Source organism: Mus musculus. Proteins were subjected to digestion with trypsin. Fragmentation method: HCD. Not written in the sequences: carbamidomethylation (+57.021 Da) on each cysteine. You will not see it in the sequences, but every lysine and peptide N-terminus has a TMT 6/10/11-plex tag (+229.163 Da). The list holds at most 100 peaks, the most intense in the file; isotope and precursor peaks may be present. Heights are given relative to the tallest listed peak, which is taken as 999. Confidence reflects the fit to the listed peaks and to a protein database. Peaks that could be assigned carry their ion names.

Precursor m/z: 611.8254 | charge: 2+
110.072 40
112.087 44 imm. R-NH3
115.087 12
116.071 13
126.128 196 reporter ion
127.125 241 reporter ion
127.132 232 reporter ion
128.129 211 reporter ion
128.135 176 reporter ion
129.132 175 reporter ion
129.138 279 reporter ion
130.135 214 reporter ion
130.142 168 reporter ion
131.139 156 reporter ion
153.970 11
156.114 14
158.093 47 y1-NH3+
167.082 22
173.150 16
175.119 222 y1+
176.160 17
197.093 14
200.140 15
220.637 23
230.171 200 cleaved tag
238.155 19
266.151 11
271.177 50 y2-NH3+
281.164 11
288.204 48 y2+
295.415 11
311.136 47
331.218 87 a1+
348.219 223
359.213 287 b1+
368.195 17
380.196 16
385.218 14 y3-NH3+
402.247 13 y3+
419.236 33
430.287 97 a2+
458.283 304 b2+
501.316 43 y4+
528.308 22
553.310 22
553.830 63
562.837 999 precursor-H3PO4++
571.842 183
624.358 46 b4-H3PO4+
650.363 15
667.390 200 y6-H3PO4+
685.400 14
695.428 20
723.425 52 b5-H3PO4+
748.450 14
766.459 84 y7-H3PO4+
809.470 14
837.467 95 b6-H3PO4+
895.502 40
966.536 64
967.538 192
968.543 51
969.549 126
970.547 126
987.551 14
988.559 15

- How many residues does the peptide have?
  Residues: 8.

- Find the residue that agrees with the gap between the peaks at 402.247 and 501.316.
  Gap 99.069: valine (V), residue mass 99.068.

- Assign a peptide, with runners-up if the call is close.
  EVPS[Phospho]VNLR
Est. probability: 99%

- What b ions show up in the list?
  b1 and b2.

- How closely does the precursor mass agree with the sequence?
  The error is +3.4 ppm, given a calculated m/z of 611.8233.

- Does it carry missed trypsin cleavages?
  No missed sites.